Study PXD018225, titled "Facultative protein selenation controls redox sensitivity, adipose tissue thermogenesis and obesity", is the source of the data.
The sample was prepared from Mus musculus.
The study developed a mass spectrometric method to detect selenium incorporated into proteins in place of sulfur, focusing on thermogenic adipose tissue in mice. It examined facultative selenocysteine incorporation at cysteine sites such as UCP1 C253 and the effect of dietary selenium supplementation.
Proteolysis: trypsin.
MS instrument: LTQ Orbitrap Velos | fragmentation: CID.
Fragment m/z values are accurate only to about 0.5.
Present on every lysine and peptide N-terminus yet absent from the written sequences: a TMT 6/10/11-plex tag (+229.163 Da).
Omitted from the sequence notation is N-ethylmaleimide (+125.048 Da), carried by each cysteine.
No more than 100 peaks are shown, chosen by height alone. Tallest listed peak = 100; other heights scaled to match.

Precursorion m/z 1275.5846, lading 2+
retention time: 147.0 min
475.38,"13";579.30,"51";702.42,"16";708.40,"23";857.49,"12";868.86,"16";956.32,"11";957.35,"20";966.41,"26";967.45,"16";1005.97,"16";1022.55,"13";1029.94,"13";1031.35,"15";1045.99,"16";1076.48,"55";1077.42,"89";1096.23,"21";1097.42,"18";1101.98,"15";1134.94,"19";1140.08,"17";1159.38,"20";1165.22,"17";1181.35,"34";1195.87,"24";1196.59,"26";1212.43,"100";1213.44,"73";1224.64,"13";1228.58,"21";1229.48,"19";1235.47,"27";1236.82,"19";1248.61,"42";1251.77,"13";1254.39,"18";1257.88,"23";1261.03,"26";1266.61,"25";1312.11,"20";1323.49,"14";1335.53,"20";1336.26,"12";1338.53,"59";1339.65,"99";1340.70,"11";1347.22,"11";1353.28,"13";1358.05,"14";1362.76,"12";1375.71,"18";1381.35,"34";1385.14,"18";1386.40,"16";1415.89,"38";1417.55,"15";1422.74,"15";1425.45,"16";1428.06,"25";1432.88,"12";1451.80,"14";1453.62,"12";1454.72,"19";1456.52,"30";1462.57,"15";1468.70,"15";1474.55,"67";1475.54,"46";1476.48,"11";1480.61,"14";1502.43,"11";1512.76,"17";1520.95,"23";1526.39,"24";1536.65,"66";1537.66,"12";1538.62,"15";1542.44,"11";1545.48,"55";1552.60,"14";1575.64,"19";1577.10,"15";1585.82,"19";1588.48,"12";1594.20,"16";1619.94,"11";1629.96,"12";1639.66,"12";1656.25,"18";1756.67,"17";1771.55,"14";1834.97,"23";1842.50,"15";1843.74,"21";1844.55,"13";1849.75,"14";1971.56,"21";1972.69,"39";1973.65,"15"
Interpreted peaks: b3 = 579.30, y5 = 702.42, b4 = 708.40, b7 = 966.41, b7 13C = 967.45, y8 = 1076.48, b8 = 1097.42, b9 = 1212.43, b9 13C = 1213.44, prec-H2O 2+ = 1266.61, y10 = 1338.53, y11 = 1453.62, b11-H2O = 1456.52, b11 = 1474.55, b11 13C = 1475.54, b12 = 1588.48
ID: YADESGNMDFDNFISCLVR
Posterior probability: 90%
Could also be: none in contention
Mods: only the fixed ones
Formula: C108[13C]4H165N26[15N]O37S2
Calculated mass: 2549.1406 Da
Error: +5.5 ppm
Backbone bonds with an ion: 8 of 18
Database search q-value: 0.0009
Protein: Calpain small subunit 1 (Capns1, O88456)
Taxon: Mus musculus
Observed mass: 2549.155 Da
Residues the ladder does not order: Y1-D3, S5-N7, F10-D11, F13-I14, S15-R19